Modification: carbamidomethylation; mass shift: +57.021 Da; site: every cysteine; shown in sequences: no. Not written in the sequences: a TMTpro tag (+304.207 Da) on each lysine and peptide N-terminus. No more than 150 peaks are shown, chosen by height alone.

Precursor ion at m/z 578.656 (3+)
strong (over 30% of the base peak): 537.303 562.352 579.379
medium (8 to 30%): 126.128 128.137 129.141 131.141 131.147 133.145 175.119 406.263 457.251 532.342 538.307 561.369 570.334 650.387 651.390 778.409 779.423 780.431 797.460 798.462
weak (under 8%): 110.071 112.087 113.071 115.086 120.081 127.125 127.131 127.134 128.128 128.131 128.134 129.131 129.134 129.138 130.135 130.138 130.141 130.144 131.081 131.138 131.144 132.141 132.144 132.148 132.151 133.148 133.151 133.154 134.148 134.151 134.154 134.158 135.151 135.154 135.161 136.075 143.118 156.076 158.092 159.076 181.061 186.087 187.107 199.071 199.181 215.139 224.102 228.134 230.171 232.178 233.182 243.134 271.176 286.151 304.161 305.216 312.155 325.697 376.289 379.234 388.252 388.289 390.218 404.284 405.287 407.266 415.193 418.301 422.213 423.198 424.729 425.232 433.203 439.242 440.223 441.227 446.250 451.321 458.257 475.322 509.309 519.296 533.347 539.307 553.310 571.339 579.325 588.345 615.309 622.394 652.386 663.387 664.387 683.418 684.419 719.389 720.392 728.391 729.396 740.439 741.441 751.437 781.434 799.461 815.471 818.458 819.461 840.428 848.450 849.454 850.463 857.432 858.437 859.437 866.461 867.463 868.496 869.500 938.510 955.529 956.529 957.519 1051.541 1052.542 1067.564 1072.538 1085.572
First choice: unassigned

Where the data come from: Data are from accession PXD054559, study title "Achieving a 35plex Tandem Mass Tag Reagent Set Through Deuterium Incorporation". The biological source of the sample is Homo sapiens. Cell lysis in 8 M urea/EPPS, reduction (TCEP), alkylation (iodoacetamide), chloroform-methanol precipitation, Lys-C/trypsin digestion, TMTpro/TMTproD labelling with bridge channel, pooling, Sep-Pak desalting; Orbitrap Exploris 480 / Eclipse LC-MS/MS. Conditions of this sample: material: cells. Protease: trypsin. The method of fragmentation was HCD.